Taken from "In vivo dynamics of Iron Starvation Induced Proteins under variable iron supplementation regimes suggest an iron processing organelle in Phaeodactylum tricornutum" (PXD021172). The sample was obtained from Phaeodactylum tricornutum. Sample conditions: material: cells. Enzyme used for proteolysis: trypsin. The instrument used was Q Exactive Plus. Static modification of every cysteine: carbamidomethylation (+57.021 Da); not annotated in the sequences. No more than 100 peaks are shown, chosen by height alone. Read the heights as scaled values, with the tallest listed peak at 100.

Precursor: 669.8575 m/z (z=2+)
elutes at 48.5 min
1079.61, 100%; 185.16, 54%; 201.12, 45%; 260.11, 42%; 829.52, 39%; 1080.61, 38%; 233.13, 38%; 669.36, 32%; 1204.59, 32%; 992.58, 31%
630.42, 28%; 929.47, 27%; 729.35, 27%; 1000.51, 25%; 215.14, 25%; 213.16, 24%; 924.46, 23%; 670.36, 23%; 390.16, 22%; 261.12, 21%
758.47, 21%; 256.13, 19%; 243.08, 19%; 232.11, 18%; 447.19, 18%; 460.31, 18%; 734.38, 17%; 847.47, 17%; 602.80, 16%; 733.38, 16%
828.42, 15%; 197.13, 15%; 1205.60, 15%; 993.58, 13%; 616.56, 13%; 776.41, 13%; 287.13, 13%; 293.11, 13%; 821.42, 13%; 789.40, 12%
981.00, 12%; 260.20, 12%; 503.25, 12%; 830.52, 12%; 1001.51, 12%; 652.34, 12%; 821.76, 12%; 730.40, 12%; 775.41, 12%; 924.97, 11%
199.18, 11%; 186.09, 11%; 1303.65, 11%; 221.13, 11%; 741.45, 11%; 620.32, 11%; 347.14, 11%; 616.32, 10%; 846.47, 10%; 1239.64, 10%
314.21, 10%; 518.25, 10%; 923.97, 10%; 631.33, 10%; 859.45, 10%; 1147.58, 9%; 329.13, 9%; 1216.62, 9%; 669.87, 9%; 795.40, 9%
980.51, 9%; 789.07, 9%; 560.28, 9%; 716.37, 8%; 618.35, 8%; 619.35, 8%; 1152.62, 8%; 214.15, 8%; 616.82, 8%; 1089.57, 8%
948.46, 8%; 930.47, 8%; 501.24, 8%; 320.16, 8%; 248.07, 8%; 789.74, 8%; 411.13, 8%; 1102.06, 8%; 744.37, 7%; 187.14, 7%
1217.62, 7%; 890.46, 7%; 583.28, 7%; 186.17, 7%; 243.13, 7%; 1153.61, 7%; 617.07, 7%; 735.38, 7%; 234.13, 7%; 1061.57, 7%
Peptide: VCSYAQGLSLIK (near certain, 99%)
Modifications: only the fixed ones; Elemental formula: C59H99N15O18S; Error: -0.7 ppm; Explained intensity: 28%; Observed mass: 1337.700 Da; Stretches of unproven order: G7-L8, S9-L10, I11-K12
Fragment matches: 232.11 [a2+] | 260.11 [b2+] | 260.20 [y2+] | 314.21 [internal LSL] | 329.13 [b3-H2O+] | 347.14 [b3+] | 411.13 [internal CSY] | 460.31 [y4+] | 620.32 [y11++] | 630.42 [y6+] | 741.45 [y7-NH3+] | 758.47 [y7+] | 829.52 [y8+] | 830.52 [y8+ isotope] | 992.58 [y9+] | 993.58 [y9+ isotope] | 1079.61 [y10+] | 1080.61 [y10+ isotope] | 1239.64 [y11+]